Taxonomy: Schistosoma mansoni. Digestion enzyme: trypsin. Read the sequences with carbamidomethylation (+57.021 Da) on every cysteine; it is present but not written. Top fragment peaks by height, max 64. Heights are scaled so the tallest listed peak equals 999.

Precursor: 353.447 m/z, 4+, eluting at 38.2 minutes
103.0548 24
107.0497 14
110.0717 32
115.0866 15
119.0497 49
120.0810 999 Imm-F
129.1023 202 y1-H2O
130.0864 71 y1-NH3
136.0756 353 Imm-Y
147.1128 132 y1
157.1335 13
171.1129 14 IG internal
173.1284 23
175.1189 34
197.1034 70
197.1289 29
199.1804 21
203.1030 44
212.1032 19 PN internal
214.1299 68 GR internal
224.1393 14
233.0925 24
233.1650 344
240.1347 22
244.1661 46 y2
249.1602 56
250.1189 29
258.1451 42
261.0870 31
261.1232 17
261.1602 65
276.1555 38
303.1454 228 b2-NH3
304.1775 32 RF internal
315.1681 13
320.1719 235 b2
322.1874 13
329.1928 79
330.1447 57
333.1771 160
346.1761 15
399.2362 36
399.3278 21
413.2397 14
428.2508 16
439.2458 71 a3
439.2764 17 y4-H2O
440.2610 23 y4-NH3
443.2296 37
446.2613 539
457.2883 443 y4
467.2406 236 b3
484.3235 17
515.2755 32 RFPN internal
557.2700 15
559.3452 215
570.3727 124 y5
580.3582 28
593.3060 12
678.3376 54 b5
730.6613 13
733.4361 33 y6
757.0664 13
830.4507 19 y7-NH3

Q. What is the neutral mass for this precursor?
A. (m/z − 1.00728) × 4 = 1409.759 Da.

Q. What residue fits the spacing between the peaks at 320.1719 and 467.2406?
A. The gap is 147.0687, which matches phenylalanine (F), residue mass 147.0684.

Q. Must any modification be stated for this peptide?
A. No modification to report.

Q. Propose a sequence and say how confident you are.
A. YRFPNYIGRPK - 99%

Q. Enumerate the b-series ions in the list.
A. b2, b3 and b5.

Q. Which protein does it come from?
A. Actin, putative (G4LW08), residues 33 to 43.

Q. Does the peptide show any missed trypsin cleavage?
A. 1 missed: after R2.

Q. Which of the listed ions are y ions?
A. y1, y2, y4, y5 and y6.